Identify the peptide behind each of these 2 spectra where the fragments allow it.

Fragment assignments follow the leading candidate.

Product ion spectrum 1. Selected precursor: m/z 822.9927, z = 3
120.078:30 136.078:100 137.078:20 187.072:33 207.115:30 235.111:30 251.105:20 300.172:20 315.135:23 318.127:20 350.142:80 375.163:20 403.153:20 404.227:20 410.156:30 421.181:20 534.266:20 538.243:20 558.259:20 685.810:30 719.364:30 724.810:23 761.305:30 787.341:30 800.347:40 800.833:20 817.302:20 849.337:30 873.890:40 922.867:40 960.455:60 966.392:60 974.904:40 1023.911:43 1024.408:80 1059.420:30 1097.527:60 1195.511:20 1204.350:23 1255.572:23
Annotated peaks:
404.23  y4
719.36  y7
849.34  y16²⁺
922.87  y17²⁺
966.39  y18²⁺
1023.91  y19²⁺
1059.42  y20²⁺
187.07  b2
817.30  b15²⁺
300.17  y3-NH3
960.46  y10-H3PO4
1255.57  y13-H3PO4
800.35  y16-H3PO4²⁺
873.89  y17-H3PO4²⁺
974.90  y19-H3PO4²⁺
120.08  Imm-F
136.08  Imm-Y
1024.41  y19²⁺ 13C
Top hit: ADYADSFTENGTHGS[Phospho]DSVESAAR
Confidence in the match: 80%
Other candidates: ADYADSFTENGT[Phospho]HGSDSVESAAR 5%; ADYADSFTENGTHGSDS[Phospho]VESAAR 5%

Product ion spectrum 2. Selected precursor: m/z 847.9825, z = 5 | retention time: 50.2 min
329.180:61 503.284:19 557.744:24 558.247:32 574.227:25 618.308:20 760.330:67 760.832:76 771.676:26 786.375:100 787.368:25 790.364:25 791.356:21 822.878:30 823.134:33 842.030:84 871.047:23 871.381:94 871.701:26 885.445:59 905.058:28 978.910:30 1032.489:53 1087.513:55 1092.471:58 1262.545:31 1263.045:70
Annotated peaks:
503.28  y4
618.31  y5
790.36  y7
760.33  y14²⁺
978.91  y18²⁺
1092.47  y20²⁺
1262.55  y24²⁺
842.03  y24³⁺
871.05  y25³⁺
786.38  b7
885.45  b8
760.83  y14²⁺ 13C
1263.05  y24²⁺ 13C
Top hit: VLSDSHFVFYNNTTSPDGAVQHQGDNRTGEGDGDDEQVK
Confidence in the match: 90%
Other candidates: none close

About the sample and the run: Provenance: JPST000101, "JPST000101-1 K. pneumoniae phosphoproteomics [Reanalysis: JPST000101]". The biological source of the sample is Klebsiella pneumoniae. Phosphoproteomics of bacteria using a phosphopeptide enrichment protocol designed to identify over 1000 phosphopeptides from a single bacterial sample, used to define serine/threonine phosphorylation motifs. The protein sample was treated with trypsin for digestion. Recorded on TripleTOF 5600.